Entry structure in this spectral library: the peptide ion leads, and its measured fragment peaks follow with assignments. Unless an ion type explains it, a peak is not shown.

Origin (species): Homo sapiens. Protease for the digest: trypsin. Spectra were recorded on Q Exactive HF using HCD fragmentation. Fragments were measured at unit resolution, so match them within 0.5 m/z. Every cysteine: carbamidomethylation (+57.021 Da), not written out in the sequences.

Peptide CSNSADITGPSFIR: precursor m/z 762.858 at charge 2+
132.99 27 a1
175.09 74 y1
220.13 39 a2
248.08 38 b2
271.16 24 y2-NH3
417.17 41 y3-H2O
619.30 30 y5
635.34 27 b6
676.40 71 y6
777.42 100 y7
778.41 45 y7 M+1
890.54 68 y8
891.50 33 y8 M+1
1005.45 70 y9
1006.44 44 y9 M+1
1076.53 47 y10
1077.55 26 y10 M+1
1163.62 36 y11
1277.69 27 y12
How sure: confident

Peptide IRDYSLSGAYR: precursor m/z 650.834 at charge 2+
136.07 58 imm. Y
175.20 100 y1
253.19 46 b2-NH3
321.15 35 y2-NH3
385.12 30 b3
553.28 27 y5
641.73 27 parent-H2O 2+
753.40 35 y7
892.44 31 b8
916.44 47 y8
935.51 43 a9
963.42 49 b9
1031.50 67 y9
1098.55 31 a10
1170.59 34 y10-NH3
How sure: confident

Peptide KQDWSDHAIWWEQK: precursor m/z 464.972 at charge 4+
129.12 36 y1-H2O or b2 2+
130.07 49 y1-NH3
147.12 13 y1
159.08 100 imm. W
187.08 15 b3 2+
239.11 9 b2-H2O
240.17 14 b2-NH3
257.11 20 b2
258.13 27 y2-NH3
275.15 9 y2
344.03 6 a3
386.19 31 y3-H2O
404.16 9 y3
449.24 48 b7 2+
484.88 36 b8 2+
590.26 17 y4
760.30 22 b6
761.33 7 b6 M+1
968.48 8 b8
How sure: confident

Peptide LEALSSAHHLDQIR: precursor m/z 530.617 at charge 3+
157.13 17 y1-H2O
175.12 29 y1
215.16 38 a2
243.10 33 b2
301.20 100 b6 2+ or y7-H2O 3+
391.21 14 y6 2+
416.34 20 y3
459.89 30 y7 2+
486.34 33 a5 or y8-H2O 2+
538.81 13 y9 2+
582.40 31 y10 2+
644.31 69 y5
645.35 19 y5 M+1
674.54 31 y12 2+
739.11 16 y13 2+
781.43 44 y6
782.41 13 y6 M+1
918.57 18 y7
1163.61 10 y10
How sure: confident